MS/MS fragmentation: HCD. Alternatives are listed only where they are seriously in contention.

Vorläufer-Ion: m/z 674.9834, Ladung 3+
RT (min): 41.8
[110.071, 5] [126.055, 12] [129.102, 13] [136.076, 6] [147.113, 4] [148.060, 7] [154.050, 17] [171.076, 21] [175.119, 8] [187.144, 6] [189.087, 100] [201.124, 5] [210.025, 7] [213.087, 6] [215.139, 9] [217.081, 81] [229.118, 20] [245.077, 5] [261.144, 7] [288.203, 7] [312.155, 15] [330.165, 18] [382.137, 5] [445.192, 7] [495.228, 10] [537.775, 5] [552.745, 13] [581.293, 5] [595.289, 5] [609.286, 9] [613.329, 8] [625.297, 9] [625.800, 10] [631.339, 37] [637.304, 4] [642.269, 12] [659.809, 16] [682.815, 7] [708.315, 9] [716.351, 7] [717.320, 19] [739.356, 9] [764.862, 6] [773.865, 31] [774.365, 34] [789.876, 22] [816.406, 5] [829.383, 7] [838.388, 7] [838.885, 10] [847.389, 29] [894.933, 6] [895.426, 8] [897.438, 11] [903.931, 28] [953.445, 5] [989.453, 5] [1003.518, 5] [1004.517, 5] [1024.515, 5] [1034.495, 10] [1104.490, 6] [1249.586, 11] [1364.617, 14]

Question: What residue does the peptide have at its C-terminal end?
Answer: E, glutamate.

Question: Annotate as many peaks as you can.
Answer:
y1 148.060
y2 261.144
y5 642.269
y7 897.438
y8 1034.495
y10 1249.586
y10^2+ 625.297
y11 1364.617
y11^2+ 682.815
y12^2+ 739.356
y13^2+ 789.876
y14^2+ 847.389
y15^2+ 903.931
b2 217.081
b3 330.165
b4 445.192
b9 989.453
y14-H2O^2+ 838.388
y14-NH3^2+ 838.885
y15-H2O^2+ 894.933
y15-NH3^2+ 895.426
b3-H2O 312.155
a2 189.087
int. TI-CO 187.144
int. LD-CO 201.124
int. TI 215.139
int. LD 229.118
int. ED 245.077
int. HED 382.137
H immonium 110.071
y10^2+ M+1 625.800

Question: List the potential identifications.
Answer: SELDTIDSQHRVHEDIE (near certain)